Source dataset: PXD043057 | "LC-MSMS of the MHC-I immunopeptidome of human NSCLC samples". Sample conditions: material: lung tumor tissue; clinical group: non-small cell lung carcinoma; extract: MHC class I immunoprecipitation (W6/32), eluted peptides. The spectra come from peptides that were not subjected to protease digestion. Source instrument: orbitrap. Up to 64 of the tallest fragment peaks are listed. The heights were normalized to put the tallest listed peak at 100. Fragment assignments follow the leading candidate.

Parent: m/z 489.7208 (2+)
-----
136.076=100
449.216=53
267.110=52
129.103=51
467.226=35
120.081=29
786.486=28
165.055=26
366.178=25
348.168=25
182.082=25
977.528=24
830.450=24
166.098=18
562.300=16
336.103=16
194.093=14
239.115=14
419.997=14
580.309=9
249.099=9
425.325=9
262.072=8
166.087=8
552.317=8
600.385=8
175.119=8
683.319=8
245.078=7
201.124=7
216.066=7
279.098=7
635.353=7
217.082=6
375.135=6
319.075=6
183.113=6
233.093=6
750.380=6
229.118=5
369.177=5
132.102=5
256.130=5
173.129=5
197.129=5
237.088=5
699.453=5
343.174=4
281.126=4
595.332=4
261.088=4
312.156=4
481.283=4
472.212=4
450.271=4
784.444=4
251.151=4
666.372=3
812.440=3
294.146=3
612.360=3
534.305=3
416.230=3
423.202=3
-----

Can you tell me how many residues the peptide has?
Residues: 8.

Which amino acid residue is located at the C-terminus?
Residue: tyrosine (Y).

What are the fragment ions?
y1 182.082, b2 267.110, b3 366.178, b4 467.226, b5 580.309, b6 683.319, y2-NH3 279.098, b2-H2O 249.099, b3-H2O 348.168, b4-H2O 449.216, b5-H2O 562.300, a2 239.115, a5 552.317, internal VT-CO 173.129, internal VT-H2O 183.113, internal VT 201.124, internal EV 229.118, imm Y 136.076

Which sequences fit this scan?
HEVTICNY (confident)

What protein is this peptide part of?
PITH domain-containing protein 1 (PITHD1, Q9GZP4), residues 182 to 189.

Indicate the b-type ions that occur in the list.
b2, b3, b4, b5 and b6.